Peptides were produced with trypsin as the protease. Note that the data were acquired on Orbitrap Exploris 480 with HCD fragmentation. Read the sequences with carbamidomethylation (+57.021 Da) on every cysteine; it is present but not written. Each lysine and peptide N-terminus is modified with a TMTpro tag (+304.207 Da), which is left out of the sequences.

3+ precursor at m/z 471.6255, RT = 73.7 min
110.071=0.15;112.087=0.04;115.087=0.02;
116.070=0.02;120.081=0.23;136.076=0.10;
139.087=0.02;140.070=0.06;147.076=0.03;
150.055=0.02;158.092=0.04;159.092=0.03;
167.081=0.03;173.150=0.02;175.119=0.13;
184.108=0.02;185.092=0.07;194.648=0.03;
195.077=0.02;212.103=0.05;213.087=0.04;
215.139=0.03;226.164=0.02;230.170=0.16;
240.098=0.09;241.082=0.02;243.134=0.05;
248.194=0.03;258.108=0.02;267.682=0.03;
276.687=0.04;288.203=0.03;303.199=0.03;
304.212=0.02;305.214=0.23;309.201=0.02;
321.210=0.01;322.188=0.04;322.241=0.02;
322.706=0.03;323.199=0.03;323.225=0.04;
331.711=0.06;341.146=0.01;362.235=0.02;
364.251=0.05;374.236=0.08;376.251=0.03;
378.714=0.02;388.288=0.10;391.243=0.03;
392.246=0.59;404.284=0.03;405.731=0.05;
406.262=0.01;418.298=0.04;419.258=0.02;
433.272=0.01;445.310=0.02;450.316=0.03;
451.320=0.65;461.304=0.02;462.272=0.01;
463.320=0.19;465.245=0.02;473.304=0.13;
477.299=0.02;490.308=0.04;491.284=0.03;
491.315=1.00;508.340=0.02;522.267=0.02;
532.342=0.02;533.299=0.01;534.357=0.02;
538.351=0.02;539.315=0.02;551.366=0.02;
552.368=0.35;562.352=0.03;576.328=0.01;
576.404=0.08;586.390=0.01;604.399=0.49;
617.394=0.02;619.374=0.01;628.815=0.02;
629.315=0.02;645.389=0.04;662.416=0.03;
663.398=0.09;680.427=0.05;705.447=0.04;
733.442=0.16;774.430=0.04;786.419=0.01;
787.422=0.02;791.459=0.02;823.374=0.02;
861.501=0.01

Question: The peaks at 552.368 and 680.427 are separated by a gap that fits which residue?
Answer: A residue mass of 128.059, that of glutamine (Q), matches the observed gap of 128.059.

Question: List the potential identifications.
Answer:
1) SVLEQTK (prob. 99%)

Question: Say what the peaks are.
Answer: int LE-28 at 215.139, y(1)^2 at 226.164, int EQ-18 at 240.098, int LE at 243.134, int EQ at 258.108, y(2)-18^2 at 267.682, y(2)^2 at 276.687, intact tag at 305.214, y(3)-18^2 at 331.711, a(1) at 364.251, b(1) at 392.246, y(1) at 451.320, a(2) at 463.320, b(2)-18 at 473.304, b(2) at 491.315, y(2)-18 at 534.357, y(2) at 552.368, a(3) at 576.404, b(3)-18 at 586.390, b(3) at 604.399, y(3)-18 at 662.416, y(3)-17 at 663.398, y(3) at 680.427, a(4) at 705.447, b(4) at 733.442, y(4)-18 at 791.459, b(5) at 861.501

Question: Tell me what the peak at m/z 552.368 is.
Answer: The ion y(2) accounts for m/z 552.368: the last 2 residues (TK), charge 1+.

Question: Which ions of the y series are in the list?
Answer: y1, y2 and y3.